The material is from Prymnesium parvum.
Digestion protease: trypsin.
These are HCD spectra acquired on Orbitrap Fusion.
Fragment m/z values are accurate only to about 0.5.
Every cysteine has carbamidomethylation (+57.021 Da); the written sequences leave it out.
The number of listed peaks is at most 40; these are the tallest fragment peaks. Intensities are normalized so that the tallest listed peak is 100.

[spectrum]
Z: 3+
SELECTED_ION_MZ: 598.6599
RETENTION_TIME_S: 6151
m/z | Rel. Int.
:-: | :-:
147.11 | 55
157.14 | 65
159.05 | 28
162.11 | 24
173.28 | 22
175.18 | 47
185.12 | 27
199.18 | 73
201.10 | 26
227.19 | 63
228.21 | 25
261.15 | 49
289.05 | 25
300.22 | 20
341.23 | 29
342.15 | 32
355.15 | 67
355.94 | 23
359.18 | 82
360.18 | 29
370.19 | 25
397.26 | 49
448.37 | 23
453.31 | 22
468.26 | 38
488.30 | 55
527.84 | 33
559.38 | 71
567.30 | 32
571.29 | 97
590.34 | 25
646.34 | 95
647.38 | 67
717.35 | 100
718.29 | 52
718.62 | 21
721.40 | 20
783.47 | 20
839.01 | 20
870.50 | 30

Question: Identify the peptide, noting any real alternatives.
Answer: LLPEQIVNGLASAEPSR
Match probability: 99%

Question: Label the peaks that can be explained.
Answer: 175.18 -> y1, 359.18 -> y3, 488.30 -> y4, 559.38 -> y5, 646.34 -> y6, 717.35 -> y7, 227.19 -> b2, 453.31 -> b4, 718.62 -> b14++, 157.14 -> y1-H2O, 341.23 -> y3-H2O, 199.18 -> a2, 360.18 -> y3 isotope, 718.29 -> y7 isotope